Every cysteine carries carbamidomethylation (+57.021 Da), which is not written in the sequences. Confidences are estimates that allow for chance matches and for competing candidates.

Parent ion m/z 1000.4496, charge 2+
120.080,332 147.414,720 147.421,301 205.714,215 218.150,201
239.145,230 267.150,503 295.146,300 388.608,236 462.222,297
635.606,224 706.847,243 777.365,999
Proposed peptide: FFSQNNNEEISDIDEAK
Confidence: highly likely
Also possible: none in contention
PTMs: none
Chemical formula: C85H126N22O34
Monoisotopic mass: 1998.8807 Da
Intensity explained: 55%
Backbone bonds with an ion: 4 of 16
Observed mass: 1998.885 Da
Residues the ladder does not order: S3-I10, S11-I13, D14-E15, A16-K17
Labelled peaks:
* 218.150 = y2+
* 462.222 = y4+
* 777.365 = y7+
* 295.146 = b2+
* 267.150 = a2+
* 120.080 = imm(F)

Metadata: The study's record names Spodoptera frugiperda and Trichoplusia ni. Sample conditions: strain: High Five; material: cells; extract: tryptic peptides, high pH reversed-phase prefractionated; method: MaxQuant Andromeda peak list, HCD FTMS. Protein digestion was performed with trypsin. These are deconvoluted peaks, so an ion of higher charge, the precursor included, can appear at its 1+ m/z.